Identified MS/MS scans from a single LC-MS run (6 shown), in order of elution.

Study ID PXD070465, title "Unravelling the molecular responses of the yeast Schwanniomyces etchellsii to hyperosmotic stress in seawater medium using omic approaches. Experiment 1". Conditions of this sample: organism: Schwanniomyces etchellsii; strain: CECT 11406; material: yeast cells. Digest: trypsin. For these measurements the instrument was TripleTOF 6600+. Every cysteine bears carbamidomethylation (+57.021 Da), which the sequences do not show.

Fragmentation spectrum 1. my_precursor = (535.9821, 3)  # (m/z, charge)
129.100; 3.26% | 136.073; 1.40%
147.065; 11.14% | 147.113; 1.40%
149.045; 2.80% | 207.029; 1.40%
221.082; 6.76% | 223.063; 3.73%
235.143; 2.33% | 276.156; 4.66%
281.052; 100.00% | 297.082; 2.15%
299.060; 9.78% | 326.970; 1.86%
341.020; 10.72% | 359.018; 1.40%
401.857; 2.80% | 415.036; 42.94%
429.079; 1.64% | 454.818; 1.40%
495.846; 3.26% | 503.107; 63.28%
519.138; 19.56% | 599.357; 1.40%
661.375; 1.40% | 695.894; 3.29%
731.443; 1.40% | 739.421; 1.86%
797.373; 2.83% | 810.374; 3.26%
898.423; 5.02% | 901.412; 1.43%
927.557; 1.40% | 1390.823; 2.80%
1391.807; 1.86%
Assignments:
ion	m/z
y1 +K	147.113
y6	731.443
y8 +PV	927.557
y13	1390.823
y13²⁺	695.894
y14²⁺ +S	739.421
b7-H2O	661.375
Putative peptide: KSPPPATPVVETVRK (confidence 90%)
Calculated monoisotopic mass: 1604.9250 Da
Error: -0.3 ppm
Precursor neutral mass: 1604.924 Da

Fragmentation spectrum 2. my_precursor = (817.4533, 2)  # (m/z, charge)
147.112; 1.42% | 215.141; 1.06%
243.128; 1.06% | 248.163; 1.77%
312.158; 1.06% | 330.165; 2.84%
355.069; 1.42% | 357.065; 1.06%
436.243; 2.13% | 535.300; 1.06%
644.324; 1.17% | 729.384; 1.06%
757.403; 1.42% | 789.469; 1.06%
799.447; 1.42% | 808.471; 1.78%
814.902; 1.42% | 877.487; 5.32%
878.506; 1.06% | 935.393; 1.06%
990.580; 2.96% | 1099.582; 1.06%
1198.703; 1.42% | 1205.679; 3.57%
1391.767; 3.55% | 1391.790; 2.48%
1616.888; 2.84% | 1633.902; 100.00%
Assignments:
ion	m/z
y1 +K	147.112
y2 +T	248.163
y4 +ST	436.243
y5 +V	535.300
y8 +KDV	877.487
y9 +L	990.580
y11 +SQ	1205.679
y13 +SV	1391.767
b3 +IES	330.165
b6 +VSQ	644.324
b7 +L	757.403
b10 +KDV	1099.582
b3-H2O	312.158
a2	215.141
p	1633.902
Putative peptide: IESVSQLKDVVSTTK (confidence 99%)
Calculated monoisotopic mass: 1632.8934 Da
Error: -0.8 ppm
Precursor neutral mass: 1632.892 Da

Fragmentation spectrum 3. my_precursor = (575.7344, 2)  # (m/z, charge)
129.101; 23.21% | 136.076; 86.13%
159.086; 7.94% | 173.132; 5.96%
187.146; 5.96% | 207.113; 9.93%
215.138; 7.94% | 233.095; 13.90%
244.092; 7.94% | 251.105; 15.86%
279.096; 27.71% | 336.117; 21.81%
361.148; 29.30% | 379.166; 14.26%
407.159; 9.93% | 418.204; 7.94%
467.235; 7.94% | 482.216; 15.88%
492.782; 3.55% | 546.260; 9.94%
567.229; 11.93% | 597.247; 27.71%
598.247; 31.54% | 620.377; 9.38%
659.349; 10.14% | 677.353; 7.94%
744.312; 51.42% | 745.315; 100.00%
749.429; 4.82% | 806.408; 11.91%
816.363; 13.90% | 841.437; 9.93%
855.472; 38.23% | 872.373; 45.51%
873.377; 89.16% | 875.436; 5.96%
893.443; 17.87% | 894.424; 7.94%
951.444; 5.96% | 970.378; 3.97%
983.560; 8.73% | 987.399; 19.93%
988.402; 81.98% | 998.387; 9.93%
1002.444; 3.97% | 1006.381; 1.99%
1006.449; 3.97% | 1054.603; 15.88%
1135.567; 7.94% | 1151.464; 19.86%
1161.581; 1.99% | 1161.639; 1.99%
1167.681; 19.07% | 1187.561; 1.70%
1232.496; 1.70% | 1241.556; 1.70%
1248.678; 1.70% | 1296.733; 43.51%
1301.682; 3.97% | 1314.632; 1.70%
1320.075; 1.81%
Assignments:
ion	m/z
y3 +CFR	482.216
y4 +D	597.247
y5 +F	744.312
y7 +GA	872.373
y8 +D	987.399
b2 +YD	279.096
b3 +G	336.117
b4 +A	407.159
y8-NH3	970.378
a2	251.105
p-NH3²⁺	567.229
int(DGA)	244.092
immonium Y	136.076
Putative peptide: YDGAFDCFR (confidence 99%)
Calculated monoisotopic mass: 1149.4549 Da
Error: -0.6 ppm
Precursor neutral mass: 1149.454 Da
Probably co-isolated: GTLNKYESIELAKPVLQQDR, 4+, precursor 576.31. Ions: y3 418.204, y4 546.260, y5 659.349, b7 806.408, y7 855.472, y8 983.560, y9 1054.603, b10 1135.567, y10 1167.681, y11 1296.733

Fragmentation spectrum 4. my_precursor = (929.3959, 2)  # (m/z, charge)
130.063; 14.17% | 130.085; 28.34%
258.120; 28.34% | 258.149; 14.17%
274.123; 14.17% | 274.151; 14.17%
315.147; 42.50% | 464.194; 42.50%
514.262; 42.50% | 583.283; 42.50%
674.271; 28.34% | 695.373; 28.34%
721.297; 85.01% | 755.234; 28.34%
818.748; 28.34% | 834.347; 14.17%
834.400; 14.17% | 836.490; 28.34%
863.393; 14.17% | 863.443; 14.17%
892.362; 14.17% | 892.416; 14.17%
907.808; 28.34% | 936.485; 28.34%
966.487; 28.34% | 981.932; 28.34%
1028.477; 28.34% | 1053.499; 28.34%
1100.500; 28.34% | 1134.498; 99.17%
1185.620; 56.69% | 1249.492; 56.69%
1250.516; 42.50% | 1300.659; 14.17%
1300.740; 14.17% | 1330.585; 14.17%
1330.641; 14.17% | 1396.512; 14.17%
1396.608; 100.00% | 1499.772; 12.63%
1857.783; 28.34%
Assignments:
ion	m/z
y3 +CER	464.194
y5 +EQ	721.297
y9	1134.498
y10 +D	1249.492
b2 +AW	258.120
b3 +G	315.147
b8-H2O	892.362
p	1857.783
Putative peptide: AWGFFDGENIEQCER (confidence 90%)
Calculated monoisotopic mass: 1856.7788 Da
Error: -0.8 ppm
Precursor neutral mass: 1856.777 Da

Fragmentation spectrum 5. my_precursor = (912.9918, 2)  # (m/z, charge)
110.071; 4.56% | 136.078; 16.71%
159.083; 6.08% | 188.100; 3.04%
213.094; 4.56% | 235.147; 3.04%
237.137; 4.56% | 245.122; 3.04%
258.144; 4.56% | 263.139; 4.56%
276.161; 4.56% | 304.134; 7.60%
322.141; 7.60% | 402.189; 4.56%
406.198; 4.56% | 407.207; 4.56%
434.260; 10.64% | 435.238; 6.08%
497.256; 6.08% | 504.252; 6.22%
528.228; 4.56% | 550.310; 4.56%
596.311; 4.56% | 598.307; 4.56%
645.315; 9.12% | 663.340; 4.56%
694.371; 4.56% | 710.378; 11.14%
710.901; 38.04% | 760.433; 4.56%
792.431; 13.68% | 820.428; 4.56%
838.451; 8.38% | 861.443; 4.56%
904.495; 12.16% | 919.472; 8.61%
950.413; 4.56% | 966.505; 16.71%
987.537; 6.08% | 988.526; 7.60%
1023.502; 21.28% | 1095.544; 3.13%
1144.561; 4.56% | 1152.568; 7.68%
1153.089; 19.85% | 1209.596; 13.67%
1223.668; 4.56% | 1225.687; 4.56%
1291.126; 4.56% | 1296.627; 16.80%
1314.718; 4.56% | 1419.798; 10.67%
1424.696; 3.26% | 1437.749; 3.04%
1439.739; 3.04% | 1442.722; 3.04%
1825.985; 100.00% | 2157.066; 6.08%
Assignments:
ion	m/z
y2 +EK	276.161
y9	987.537
y11 +HV	1223.668
y13 +PV	1419.798
b3 +EIY	406.198
b7	838.451
y2-H2O	258.144
b7-H2O	820.428
p-NH3²⁺	904.495
immonium H	110.071
immonium Y	136.078
Putative peptide: EIYPVHVLDVAEALEK (confidence 90%)
Calculated monoisotopic mass: 1823.9669 Da
Error: +1.2 ppm
Precursor neutral mass: 1823.969 Da
Probably co-isolated: GTYLFSIHPQGIQSWGGAQFESISK, 3+, precursor 913.46. Ions: b3 322.141, y4 434.260, y6 710.378, b8 919.472, y11 1209.596, y12 1296.627, y13 1424.696

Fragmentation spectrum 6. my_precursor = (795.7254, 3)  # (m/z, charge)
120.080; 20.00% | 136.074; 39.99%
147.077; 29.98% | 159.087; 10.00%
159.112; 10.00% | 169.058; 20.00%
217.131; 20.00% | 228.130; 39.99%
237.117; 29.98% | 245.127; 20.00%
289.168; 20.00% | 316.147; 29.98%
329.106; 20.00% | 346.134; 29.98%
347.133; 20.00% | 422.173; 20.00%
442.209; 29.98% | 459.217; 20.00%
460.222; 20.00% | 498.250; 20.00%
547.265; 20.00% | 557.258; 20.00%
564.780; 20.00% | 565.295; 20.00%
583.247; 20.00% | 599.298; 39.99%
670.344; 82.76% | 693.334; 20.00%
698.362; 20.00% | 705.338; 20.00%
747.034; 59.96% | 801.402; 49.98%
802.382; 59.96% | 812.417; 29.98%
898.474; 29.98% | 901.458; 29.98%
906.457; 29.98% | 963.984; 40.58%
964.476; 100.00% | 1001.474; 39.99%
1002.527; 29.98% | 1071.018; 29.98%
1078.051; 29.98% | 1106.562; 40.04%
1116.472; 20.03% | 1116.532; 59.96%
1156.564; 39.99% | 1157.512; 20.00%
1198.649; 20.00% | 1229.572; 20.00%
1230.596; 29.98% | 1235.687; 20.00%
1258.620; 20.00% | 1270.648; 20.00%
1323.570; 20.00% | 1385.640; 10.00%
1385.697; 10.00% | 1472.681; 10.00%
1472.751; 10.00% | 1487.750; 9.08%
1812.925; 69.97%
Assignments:
ion	m/z
y4	498.250
y5 +T	599.298
y6 +A	670.344
y10	1116.532
y16²⁺	906.457
y17²⁺ +D	963.984
b4	346.134
b5 +I	459.217
b11	1156.564
b4-NH3	329.106
a2	147.077
int(IDS)	316.147
immonium Y	136.074
Putative peptide: SSGNIDPTRDLIDSLMATSTYK (confidence 90%)
Calculated monoisotopic mass: 2384.1530 Da
Error: +0.6 ppm
Precursor neutral mass: 2384.154 Da